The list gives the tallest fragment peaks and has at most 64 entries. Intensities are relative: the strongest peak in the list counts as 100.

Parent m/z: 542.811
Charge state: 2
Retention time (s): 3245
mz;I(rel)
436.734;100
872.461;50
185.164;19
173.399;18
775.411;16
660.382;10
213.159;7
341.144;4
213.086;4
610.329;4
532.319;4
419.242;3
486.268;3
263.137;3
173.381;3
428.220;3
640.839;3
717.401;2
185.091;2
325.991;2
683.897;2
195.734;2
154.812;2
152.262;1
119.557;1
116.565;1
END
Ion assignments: 185.09 is int. PD-28, 185.16 is a(2), 213.09 is int. PD, 213.16 is b(2), 263.14 is y(2), 341.14 is int. PDQ, 419.24 is y(3), 428.22 is y(7)-17(2+), 436.73 is y(7)(2+), 486.27 is y(8)(2+), 532.32 is y(4), 610.33 is int. PDQIR, 660.38 is y(5), 775.41 is y(6), 872.46 is y(7)
Possible sequences:
  LVPDQIRPF (prob. 99%)
Modified residues: none
Formula: C51H81N13O13
Share of listed intensity explained: 86%
Protein: Pyruvate dehydrogenase E1 component (aceE, A0A0D8FY29)
Location: 885-893
Measured neutral mass: 1083.607 Da
Peptide ends: one end was not made by the enzyme

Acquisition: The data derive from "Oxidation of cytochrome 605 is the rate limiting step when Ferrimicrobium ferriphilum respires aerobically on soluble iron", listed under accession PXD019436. The sample originates from Ferrimicrobium acidiphilum DSM 19497. Sample conditions: run type: fraction series; strain: DSM 19497; material: cells; fraction: basic reverse phase fraction 12. The sample was digested using trypsin. Fragmentation was carried out by HCD, with Orbitrap Fusion as the instrument.